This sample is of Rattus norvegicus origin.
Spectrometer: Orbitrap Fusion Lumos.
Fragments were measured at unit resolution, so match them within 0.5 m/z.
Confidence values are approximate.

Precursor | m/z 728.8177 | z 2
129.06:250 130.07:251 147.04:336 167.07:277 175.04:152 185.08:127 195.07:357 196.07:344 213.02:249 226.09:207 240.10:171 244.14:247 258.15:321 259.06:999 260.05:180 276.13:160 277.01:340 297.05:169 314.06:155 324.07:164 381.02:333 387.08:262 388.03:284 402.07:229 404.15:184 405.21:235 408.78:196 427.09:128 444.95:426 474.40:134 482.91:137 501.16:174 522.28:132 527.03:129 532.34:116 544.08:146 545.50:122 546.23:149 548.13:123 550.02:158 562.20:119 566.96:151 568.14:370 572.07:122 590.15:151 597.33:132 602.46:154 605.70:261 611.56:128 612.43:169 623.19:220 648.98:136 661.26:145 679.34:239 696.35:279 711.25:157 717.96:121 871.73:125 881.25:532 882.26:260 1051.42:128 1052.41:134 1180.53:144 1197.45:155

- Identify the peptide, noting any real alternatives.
  EM[Oxidation]EGLGQQYEEK
Reliability: 0.99

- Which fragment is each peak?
  m/z 147.04: y1
m/z 276.13: y2
m/z 405.21: y3
m/z 568.14: y4
m/z 696.35: y5
m/z 881.25: y7
m/z 1051.42: y9
m/z 1180.53: y10
m/z 277.01: b2
m/z 1052.41: b9
m/z 129.06: y1-H2O
m/z 130.07: y1-NH3
m/z 387.08: y3-H2O
m/z 259.06: b2-H2O
m/z 444.95: b4-H2O
m/z 548.13: a5
m/z 388.03: b3-H2O or y3-NH3
m/z 882.26: y7 iso1

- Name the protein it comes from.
  Myosin-11 (Fragments) (Myh11, Q63862), residues 755 to 766.

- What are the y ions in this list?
  y1, y2, y3, y4, y5, y7, y9 and y10.